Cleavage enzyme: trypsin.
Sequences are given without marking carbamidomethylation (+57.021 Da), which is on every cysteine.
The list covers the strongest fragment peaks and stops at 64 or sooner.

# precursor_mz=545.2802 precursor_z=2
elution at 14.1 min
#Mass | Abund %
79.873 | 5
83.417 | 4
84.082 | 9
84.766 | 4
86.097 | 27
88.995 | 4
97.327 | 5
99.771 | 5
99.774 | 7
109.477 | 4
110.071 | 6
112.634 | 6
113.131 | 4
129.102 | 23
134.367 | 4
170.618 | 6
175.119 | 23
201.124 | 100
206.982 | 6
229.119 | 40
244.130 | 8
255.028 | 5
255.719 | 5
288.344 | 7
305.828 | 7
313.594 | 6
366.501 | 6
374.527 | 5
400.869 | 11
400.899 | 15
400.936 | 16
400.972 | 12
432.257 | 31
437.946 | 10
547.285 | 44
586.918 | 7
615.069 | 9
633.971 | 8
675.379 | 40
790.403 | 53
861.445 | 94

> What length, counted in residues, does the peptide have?
Its length is 9 residues.

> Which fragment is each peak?
201.124	a2
861.445	y7
790.403	y6
547.285	y4
675.379	y5
229.119	b2
432.257	y3
86.097	imm. L/I
175.119	y1
84.082	imm. K-NH3
244.130	internal-DK

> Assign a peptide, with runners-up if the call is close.
DLADKDKER
P(correct): 99%
Other contenders: nothing close

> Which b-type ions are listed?
b2.

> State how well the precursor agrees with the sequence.
A theoretical m/z of 545.2804 puts the error at -0.3 ppm.

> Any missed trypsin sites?
The enzyme failed to cut after K5 and K7, giving a count of 2.